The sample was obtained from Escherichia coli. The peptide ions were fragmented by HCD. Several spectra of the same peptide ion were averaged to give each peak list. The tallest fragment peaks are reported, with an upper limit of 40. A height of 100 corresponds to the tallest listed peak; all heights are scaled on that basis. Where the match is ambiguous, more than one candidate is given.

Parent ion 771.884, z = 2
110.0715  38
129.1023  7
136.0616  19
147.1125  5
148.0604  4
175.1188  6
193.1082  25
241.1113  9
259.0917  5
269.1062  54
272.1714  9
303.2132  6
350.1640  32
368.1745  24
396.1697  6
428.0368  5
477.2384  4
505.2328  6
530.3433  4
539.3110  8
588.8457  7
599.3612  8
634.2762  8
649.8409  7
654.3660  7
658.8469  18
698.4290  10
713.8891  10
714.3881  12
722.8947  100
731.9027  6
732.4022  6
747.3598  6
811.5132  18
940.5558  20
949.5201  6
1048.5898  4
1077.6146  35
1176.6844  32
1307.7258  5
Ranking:
#1 HMVHELVS[+79.9663]NLRK | 99%
Modifications: phosphorylation on S8 | Explained intensity: 77%
Matched peaks:
110.07 immonium H
129.10 y1-18
147.11 y1
241.11 a2
269.11 b2
303.21 y2
350.16 b3-18
368.17 b3
477.24 a4
505.23 b4
530.34 y4
539.31 y9-98(2+)
588.85 y10-98(2+)
599.36 y5-98
634.28 b5
649.84 b11-98(2+)
654.37 y11-98(2+)
698.43 y6-98
722.89 precursor-98(2+)
747.36 b6
811.51 y7-98
940.56 y8-98
1077.61 y9-98
1176.68 y10-98
1307.73 y11-98